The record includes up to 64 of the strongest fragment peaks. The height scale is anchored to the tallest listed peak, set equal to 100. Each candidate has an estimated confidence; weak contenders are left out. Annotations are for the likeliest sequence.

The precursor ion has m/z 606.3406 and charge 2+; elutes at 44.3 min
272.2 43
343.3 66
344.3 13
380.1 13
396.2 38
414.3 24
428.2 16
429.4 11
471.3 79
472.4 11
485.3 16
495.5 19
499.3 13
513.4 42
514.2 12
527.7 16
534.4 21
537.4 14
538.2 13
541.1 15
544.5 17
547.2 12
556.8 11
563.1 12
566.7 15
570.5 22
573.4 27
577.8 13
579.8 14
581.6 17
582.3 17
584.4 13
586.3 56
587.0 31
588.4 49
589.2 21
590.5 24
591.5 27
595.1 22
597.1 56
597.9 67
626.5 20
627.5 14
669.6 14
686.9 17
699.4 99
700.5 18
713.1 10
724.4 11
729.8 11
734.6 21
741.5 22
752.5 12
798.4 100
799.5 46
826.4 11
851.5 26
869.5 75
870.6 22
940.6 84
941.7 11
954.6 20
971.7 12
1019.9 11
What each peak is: 272.2 [y(2)]; 343.3 [y(3)]; 396.2 [y(4)-H2O]; 414.3 [y(4)]; 597.1 [parent-H2O++]; 798.4 [b(7)]; 799.5 [b(7) M+1]; 826.4 [y(8)]; 851.5 [b(8)-H2O]; 869.5 [b(8)]; 870.6 [b(8) M+1]; 940.6 [b(9)]; 941.7 [b(9) M+1]; 954.6 [y(9)]
Top hit: EKKQ[+0.9840]VSPAAPR
Match confidence: very low
Competing matches: GERRSRPTPR, very low
The fragments do not clearly separate these candidates.
Measured neutral mass: 1210.667 Da

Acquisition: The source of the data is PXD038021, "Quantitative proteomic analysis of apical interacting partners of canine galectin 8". Sample organism: Canis lupus familiaris. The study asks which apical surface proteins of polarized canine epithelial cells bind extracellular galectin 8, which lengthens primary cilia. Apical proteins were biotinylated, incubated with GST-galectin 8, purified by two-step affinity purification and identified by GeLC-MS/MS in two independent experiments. Conditions of this sample: treatment: GST-galectin 8 pull-down; extract: apical biotinylation and two-step affinity purification. Digested with trypsin. Precursors were fragmented using CID; instrument: LTQ Orbitrap Elite. Fragment masses are of low resolution, good to about 0.5 m/z.